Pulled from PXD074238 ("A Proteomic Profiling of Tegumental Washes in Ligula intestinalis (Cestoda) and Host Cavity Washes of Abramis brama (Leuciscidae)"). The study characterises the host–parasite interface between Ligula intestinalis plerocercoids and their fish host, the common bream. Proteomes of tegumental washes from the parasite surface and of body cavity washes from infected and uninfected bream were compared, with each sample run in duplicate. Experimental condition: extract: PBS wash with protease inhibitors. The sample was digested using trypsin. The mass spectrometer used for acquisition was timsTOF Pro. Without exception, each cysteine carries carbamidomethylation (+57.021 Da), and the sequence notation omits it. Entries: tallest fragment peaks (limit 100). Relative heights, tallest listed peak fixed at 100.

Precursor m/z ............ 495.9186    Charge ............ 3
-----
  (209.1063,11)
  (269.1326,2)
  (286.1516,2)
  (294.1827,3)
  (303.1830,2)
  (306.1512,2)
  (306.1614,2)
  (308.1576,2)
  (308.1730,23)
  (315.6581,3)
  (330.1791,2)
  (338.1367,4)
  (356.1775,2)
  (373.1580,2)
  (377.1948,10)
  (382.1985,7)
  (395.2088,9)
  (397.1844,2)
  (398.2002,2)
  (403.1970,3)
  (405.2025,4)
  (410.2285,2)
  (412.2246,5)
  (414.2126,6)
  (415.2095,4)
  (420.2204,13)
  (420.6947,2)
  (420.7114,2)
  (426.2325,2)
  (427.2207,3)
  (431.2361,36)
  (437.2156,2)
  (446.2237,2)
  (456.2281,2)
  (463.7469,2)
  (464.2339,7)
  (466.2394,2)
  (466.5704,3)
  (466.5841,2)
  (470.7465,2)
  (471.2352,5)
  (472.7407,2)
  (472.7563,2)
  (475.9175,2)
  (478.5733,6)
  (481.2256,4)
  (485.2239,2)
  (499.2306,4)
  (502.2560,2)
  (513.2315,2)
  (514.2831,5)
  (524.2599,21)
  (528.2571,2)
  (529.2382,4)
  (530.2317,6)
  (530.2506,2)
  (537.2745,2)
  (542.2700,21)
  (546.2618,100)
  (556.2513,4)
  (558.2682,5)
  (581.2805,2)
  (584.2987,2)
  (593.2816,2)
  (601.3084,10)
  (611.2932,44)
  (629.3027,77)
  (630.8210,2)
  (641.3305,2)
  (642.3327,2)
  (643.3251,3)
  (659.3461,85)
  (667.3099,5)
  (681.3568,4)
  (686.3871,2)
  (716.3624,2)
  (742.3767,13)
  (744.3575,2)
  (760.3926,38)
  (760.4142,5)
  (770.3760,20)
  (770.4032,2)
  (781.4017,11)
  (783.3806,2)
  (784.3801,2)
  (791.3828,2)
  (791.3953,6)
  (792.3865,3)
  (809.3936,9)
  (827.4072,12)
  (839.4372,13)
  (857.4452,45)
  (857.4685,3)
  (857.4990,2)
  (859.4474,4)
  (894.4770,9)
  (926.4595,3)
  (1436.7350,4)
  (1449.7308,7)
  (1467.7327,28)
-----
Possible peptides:
#1 AHVSFSPTLDQQR: 99%
Monoisotopic mass: 1484.7372 Da | Mass error: -2.2 ppm | Matched intensity: 74% | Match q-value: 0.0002 | Order taken from the database: A1-H2, Q12-R13
Peak assignments: 546.2618 [y4] | 659.3461 [y5] | 629.3027 [b6] | 857.4452 [y7] | 611.2932 [b6-18] | 760.3926 [y6] | 431.2361 [y3] | 308.1730 [b3] | 542.2700 [b5] | 524.2599 [b5-18] | 839.4372 [y7-18] | 420.2204 [y7-18^2+] | 742.3767 [y6-18] | 827.4072 [b8] | 209.1063 [b2] | 601.3084 [a6] | 377.1948 [b4-18] | 395.2088 [b4] | 809.3936 [b8-18] | 464.2339 [y8-17^2+] | 414.2126 [b8^2+] | 471.2352 [internal HVSF] | 529.2382 [y4-17] | 405.2025 [b8-18^2+] | 926.4595 [y8-18] | 427.2207 [internal PTLD] | 472.7407 [y8^2+] | 537.2745 [y9-18^2+] | 330.1791 [y5^2+] | 286.1516 [y2-17] | 642.3327 [y5-17] | 630.8210 [y11-17^2+] | 420.7114 [y7-17^2+] | 528.2571 [b10^2+] | 463.7469 [y8-18^2+] | 303.1830 [y2] | 641.3305 [y5-18] | 306.1512 [b6-18^2+] | 581.2805 [y10-17^2+] | 470.7465 [b9^2+]